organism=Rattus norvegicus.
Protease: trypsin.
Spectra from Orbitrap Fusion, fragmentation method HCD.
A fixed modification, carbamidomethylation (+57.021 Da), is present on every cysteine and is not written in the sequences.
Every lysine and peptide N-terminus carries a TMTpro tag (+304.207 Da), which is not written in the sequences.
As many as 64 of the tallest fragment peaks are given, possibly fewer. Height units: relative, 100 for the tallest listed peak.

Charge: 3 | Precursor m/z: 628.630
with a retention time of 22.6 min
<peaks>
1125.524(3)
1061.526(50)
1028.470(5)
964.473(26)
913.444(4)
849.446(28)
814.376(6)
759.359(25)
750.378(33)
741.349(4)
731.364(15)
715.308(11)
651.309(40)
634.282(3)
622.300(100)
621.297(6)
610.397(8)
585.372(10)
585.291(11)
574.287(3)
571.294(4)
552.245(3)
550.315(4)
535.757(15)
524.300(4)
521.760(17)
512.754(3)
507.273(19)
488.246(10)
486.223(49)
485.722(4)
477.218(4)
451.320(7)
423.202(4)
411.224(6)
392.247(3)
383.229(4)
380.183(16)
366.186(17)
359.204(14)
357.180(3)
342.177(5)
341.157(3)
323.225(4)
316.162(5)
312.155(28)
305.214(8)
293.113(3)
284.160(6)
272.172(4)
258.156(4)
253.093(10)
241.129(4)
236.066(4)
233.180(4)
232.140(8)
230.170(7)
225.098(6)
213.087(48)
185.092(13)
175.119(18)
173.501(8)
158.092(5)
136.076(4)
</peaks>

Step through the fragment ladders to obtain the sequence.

The precursor sits at m/z 628.630 with charge 3+, so the neutral mass is 1882.868 Da.

With water plus a proton (19.018) as the starting point, the y ladder from the C-terminus reads:
y1 175.119: +156.101 = R
y3 423.202: +248.083 = maybe M(+15.99) + T; order not shown
y4 552.245: +129.043 = E
y5 715.308: +163.063 = Y
y6 814.376: +99.068 = V
y7 913.444: +99.068 = V
y8 1028.470: +115.026 = D
y9 1125.524: +97.054 = P
Gap from the last y ion to MH+: 758.35 = an open gap

b series read N-terminus first; origin at a proton (1.007):
b1 392.247: +391.240 = S with the terminal +304.21
b2 507.273: +115.026 = D
b3 622.300: +115.027 = D
b4 759.359: +137.059 = H

That gives SDDHPDVVYE[248.083 Da]R; these steps do not settle the rest.

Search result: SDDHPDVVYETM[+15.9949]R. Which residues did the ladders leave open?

Gap 248.083 -> TM[+15.9949] (248.083)
Its calculated mass is 1882.869 Da, and the precursor gives 1882.868.

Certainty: 99%
Peak identities:
136.076  Y immonium
158.092  y1-NH3+
175.119  y1+
258.156  y2-CH4SO+
305.214  cleaved tag
312.155  PDV internal
359.204  y3-CH4SO+
380.183  b4++
392.247  b1+
411.224  PDVV internal
423.202  y3+
477.218  b6-H2O++
486.223  b6++
488.246  y4-CH4SO+
507.273  b2+
535.757  b7++
552.245  y4+
574.287  PDVVY internal
585.291  b8++
622.300  b3+
651.309  y5-CH4SO+
715.308  y5+
731.364  a4+
741.349  b4-H2O+
750.378  y6-CH4SO+
759.359  b4+
814.376  y6+
849.446  y7-CH4SO+
913.444  y7+
964.473  y8-CH4SO+
1028.470  y8+
1061.526  y9-CH4SO+
1125.524  y9+